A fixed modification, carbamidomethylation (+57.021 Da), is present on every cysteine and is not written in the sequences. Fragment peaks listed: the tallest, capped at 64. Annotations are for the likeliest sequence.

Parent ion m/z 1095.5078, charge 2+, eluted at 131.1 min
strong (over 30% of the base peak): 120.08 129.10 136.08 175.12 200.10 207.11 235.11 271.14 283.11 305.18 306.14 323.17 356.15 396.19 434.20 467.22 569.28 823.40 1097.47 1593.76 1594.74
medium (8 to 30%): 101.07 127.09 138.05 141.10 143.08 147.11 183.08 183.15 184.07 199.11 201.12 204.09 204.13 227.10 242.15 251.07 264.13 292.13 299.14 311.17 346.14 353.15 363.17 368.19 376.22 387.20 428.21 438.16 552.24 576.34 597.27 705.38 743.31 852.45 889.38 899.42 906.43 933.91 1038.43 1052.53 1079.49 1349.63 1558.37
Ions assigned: 147.11 = y1+; 204.13 = y2+; 305.18 = y3+; 376.22 = y4+; 576.34 = y6+; 705.38 = y7+; 852.45 = y8+; 1052.53 = y10+; 1593.76 = y14+; 235.11 = b2+; 306.14 = b3+; 434.20 = b4+; 597.27 = b5+; 129.10 = y1-H2O+; 1349.63 = y12-H2O+; 207.11 = a2+; 569.28 = a5+; 271.14 = int AAQ; 356.15 = int PEE; 363.17 = int AQY; 101.07 = imm(Q); 120.08 = imm(F); 136.08 = imm(Y)
Candidate peptides:
  YAAQYPEEWAEFESIATGK, very high, 99%
Modifications: none | Chemical formula: C101H140N22O33 | Precursor mass error: +2.6 ppm | Bonds covered: 12 of 18 | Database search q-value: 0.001 | Organism: Chlorella vulgaris | Order not shown by the fragments: Y1-A2, P6-W9, A10-E11, S14-I15

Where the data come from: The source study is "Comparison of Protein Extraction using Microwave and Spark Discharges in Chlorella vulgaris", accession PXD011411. The sample material stems from Chlorella vulgaris. Conditions of this sample: material: whole cells; treatment: spark discharge; extract: pellet; time: directly processed. The enzyme used for digestion was trypsin. Instrument: Q Exactive, HCD.